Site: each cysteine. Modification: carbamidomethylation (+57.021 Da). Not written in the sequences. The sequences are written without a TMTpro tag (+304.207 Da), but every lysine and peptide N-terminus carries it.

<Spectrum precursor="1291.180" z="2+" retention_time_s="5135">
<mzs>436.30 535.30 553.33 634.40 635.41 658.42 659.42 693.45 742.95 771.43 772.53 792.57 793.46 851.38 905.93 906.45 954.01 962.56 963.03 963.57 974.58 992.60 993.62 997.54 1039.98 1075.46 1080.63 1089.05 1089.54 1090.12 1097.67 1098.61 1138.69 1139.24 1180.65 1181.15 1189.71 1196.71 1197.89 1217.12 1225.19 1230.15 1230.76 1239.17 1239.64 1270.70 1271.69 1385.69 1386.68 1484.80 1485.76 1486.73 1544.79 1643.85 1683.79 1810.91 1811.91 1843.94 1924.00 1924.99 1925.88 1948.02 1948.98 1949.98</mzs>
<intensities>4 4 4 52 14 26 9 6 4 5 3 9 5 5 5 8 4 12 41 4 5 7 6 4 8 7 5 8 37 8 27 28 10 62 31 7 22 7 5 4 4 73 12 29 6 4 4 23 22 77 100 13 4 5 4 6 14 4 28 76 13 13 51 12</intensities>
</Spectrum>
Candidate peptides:
1) TIDPHECLDVPTQLPGVVTVS: secure
PTMs: only the fixed ones
Formula: C107[13C]7H186N26[15N]2O37S
Calculated monoisotopic mass: 2580.3430 Da
Explained intensity: 36%
Bonds covered: 9 of 20
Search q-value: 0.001
Protein: Secreted subtilisin-like protease (KY5_1731, A0A291Q4X0)
Position in protein: 357-377
Protein's organism: Streptomyces formicae
Neutral mass: 2580.345 Da
Cleavage: one end was not made by the enzyme
Assigned peaks: {"b10": 1484.80, "b3": 634.40, "b17(2+)": 1089.54, "b14": 1924.00, "y11": 1097.67, "y7": 658.42, "b9": 1385.69, "b9 isotope": 1386.68, "b3 isotope": 635.41, "y18": 1948.02, "b14(2+)": 962.56, "b18(2+)": 1138.69, "y7 isotope": 659.42, "y12": 1196.71, "b13": 1810.91, "b13(2+)": 905.93, "y11-NH3": 1080.63, "y8": 771.43, "y18(2+)": 974.58, "y12 isotope": 1197.89, "b10(2+)": 742.95, "b6": 997.54, "b8": 1270.70, "b8 isotope": 1271.69}

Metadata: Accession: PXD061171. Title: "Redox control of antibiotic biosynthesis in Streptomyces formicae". Species: Streptomyces formicae. Conditions of this sample: material: whole-cell biomass; medium: SFM agar; time: 5 days growth. The proteins underwent trypsin digestion. The mass spectrometer used was Orbitrap Eclipse, with CID as the fragmentation method. Fragment masses are of low resolution, good to about 0.5 m/z.